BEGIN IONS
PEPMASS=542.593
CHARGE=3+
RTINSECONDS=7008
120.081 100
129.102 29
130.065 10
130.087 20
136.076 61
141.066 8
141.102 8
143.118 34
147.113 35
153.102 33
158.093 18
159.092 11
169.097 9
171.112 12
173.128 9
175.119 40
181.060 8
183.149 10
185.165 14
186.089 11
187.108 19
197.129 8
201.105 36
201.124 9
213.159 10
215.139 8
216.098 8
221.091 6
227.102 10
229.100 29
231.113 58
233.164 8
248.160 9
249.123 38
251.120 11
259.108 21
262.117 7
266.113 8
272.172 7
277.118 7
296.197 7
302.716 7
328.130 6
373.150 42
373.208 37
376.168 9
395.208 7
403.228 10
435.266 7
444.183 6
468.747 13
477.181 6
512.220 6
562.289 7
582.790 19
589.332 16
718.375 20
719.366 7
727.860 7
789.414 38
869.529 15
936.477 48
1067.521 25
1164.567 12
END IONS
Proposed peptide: EFNAPMFAEK[Carboxymethyl]IDR - 75%
Ions assigned: imm(F) at 120.081, int(AP-CO) at 141.102, y1-NH3 at 158.093, int(AP) at 169.097, y1 at 175.119, int(NA) at 186.089, int(PM-CO) at 201.105, int(PM) at 229.100, a2 at 249.123, b2-H2O at 259.108, int(FN) at 262.117, b2 at 277.118, b3-H2O at 373.150, int(PMF) at 376.168, y6++ at 395.208, y3 at 403.228, b4-H2O at 444.183, y7++ at 468.747, y9++ at 582.790, y4 at 589.332, y5 at 718.375, y6 at 789.414, y7 at 936.477, y8 at 1067.521, y9 at 1164.567

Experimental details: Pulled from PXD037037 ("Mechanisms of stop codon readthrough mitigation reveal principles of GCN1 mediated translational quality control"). Species in the dataset: Caenorhabditis elegans and Homo sapiens. The peptides come from proteins digested with trypsin. Acquisition: HCD on Q Exactive HF.